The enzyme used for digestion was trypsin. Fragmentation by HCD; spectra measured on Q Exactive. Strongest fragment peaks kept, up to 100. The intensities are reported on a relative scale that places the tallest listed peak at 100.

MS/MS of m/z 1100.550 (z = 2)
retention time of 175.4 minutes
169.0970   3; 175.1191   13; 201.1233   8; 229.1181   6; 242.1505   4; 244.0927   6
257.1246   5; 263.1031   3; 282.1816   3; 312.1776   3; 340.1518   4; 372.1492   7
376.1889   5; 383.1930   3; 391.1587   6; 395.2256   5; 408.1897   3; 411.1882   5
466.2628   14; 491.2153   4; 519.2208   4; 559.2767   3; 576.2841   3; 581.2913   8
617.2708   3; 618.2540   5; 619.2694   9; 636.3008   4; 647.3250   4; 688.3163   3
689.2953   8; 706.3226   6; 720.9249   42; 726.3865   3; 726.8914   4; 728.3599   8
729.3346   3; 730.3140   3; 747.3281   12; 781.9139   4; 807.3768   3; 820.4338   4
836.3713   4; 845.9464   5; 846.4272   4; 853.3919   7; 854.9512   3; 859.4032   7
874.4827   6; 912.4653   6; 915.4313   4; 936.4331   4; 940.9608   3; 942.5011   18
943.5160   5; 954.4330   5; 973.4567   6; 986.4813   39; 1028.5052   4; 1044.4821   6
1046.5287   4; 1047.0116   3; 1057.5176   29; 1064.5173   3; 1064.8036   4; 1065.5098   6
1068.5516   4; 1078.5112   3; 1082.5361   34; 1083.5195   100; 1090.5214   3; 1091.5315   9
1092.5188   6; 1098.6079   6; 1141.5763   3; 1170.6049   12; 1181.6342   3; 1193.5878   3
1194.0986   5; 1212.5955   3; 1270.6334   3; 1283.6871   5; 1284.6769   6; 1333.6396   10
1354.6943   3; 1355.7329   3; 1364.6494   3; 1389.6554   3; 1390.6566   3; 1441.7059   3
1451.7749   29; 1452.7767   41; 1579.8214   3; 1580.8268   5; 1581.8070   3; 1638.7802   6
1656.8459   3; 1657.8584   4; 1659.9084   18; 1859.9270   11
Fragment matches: y18++ (986.4813); y1 (175.1191); b6 (747.3281); b5 (619.2694); precursor-H2O++ (1091.5315); a2 (201.1233); b2 (229.1181); b3 (376.1889); y16-H2O++ (846.4272); y5 (647.3250); b4 (491.2153); b8 (915.4313); b9 (1028.5052); b10 (1141.5763); y15 (1581.8070); b6-NH3 (730.3140); y4 (576.2841); y2 (312.1776)
Peptide call: DLFDQQPALIAP(+15.99)GGNAYTHR - 0.70; alternatively none of these - 0.30